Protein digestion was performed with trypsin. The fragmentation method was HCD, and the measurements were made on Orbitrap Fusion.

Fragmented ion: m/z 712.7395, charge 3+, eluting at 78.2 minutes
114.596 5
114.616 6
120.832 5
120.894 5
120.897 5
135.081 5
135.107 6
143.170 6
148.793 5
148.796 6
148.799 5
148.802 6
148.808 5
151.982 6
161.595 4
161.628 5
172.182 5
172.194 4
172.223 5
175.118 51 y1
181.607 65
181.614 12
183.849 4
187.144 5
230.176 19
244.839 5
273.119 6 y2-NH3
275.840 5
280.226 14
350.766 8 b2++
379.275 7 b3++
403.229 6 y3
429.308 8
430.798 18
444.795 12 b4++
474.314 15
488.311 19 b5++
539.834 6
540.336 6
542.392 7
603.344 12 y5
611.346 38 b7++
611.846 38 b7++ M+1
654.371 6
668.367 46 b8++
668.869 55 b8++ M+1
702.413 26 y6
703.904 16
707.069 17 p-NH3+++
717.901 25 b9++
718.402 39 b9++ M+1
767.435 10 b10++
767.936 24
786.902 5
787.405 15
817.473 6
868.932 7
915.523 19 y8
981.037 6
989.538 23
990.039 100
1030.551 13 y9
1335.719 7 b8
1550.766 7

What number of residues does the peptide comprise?
Residue count: 15.

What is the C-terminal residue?
Arginine, R.

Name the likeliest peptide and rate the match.
[+229.1629]-K[+229.1629]LGMSMDNVVVTLDR - high, 99%

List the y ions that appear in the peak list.
y1, y3, y5, y6, y8 and y9.

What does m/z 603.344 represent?
Ion: y5. m/z: 603.344. Corresponds to the last 5 residues (VTLDR), charge 1+.

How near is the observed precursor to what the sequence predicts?
Against the calculated m/z of 712.7356, the error is +5.5 ppm.